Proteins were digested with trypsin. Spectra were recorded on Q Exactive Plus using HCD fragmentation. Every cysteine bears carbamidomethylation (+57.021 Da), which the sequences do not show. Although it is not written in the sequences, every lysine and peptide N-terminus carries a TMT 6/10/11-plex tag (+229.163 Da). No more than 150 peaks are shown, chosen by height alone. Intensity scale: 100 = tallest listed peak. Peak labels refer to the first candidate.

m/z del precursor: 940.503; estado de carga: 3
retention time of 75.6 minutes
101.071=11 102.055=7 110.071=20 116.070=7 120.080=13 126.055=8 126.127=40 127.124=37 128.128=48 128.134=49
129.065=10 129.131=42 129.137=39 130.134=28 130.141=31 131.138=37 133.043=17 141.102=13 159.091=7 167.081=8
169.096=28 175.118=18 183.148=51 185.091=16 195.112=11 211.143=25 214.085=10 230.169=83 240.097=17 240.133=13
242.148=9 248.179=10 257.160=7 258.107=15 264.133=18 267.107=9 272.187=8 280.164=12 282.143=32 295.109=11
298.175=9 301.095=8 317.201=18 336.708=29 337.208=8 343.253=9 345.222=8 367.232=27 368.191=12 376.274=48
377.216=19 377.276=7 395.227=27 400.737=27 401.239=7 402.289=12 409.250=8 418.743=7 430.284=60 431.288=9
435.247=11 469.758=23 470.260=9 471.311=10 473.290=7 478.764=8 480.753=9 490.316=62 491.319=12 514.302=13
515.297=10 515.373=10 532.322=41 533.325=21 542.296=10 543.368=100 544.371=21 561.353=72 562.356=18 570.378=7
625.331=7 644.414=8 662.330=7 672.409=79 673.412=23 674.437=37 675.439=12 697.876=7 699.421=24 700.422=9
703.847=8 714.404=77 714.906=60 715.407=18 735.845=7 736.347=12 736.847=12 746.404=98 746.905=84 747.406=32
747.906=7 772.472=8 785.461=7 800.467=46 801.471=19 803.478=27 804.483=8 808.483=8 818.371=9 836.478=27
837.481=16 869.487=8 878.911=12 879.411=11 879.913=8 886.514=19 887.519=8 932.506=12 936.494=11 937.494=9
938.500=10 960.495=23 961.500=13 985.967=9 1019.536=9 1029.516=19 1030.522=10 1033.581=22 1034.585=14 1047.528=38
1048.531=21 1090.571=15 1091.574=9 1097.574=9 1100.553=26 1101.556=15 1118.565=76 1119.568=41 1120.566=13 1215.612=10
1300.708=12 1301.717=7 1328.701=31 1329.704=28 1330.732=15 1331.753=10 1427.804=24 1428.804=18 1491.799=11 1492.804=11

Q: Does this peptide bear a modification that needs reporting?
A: Yes. Mods: oxidation on M16.

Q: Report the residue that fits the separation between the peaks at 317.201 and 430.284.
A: Subtraction gives 113.083, which matches the residue mass of leucine or isoleucine (L/I) (113.084).

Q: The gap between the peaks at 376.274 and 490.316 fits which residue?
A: The match is asparagine (N): gap 114.042, residue mass 114.043.

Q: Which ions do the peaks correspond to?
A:
- 376.274: y1 +K
- 490.316: y2 +N
- 561.353: y3 +A
- 674.437: y4 +L
- 803.478: y5 +E
- 1097.574: y7 +FM(ox)
- 697.876: y10++ +PSI
- 1491.799: y11 +P
- 746.404: y11++
- 317.201: b1 +S
- 430.284: b2 +L
- 543.368: b3 +I
- 672.409: b4 +E
- 800.467: b5 +Q
- 960.495: b6 +C
- 1047.528: b7 +S
- 1118.565: b8 +A
- 1215.612: b9 +P
- 1328.701: b10 +L
- 473.290: y2-NH3
- 785.461: y5-H2O
- 886.514: y6-CH4SO
- 932.506: y6-H2O
- 1033.581: y7-CH4SO
- 1427.804: y11-CH4SO
- 714.404: y11-CH4SO++
- 1029.516: b7-H2O
- 1100.553: b8-H2O
- 402.289: a2
- 515.373: a3
- 644.414: a4
- 772.472: a5
- 1019.536: a7
- 1090.571: a8
- 1300.708: a10
- 141.102: AP-CO internal
- 167.081: PS-H2O internal
- 169.096: AP internal
- 183.148: PL-CO internal
- 185.091: PS internal
- 195.112: PP internal
- 211.143: PL internal
- 240.097: EQ-H2O internal
- 258.107: EQ internal
- 264.133: PPS-H2O internal
- 280.164: PSI-H2O internal
- 282.143: PPS internal
- 295.109: FM(ox) internal
- 298.175: PSI internal
- 395.227: LPPS internal
- 542.296: PPSIF internal
- 101.071: Q immonium
- 102.055: E immonium
- 120.080: F immonium
- 133.043: C(cam) immonium
- 230.169: whole tag
- 126.127: tag reporter
- 127.124: tag reporter
- 128.128: tag reporter
- 128.134: tag reporter
- 129.131: tag reporter
- 129.137: tag reporter
- 130.134: tag reporter
- 130.141: tag reporter
- 131.138: tag reporter
- 377.276: y1 isotope
- 431.288: b2 isotope
- 491.319: y2 isotope
- 544.371: b3 isotope
- 562.356: y3 isotope
- 673.412: b4 isotope
- 675.439: y4 isotope
- 714.906: y11-CH4SO++ isotope
- 715.407: y11-CH4SO++ 2nd isotope
- 746.905: y11++ isotope
- 747.406: y11++ 2nd isotope
- 747.906: y11++ 3rd isotope
- 801.471: b5 isotope
- 804.483: y5 isotope
- 887.519: y6-CH4SO isotope
- 961.500: b6 isotope
- 1030.522: b7-H2O isotope
- 1034.585: y7-CH4SO isotope
- 1048.531: b7 isotope
- 1091.574: a8 isotope
- 1101.556: b8-H2O isotope
- 1119.568: b8 isotope
- 1120.566: b8 2nd isotope
- 1301.717: a10 isotope
- 1329.704: b10 isotope
- 1428.804: y11-CH4SO isotope
- 1492.804: y11 isotope

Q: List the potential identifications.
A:
1) SLIEQCSAPLPPSIFM(ox)ELANK (99%)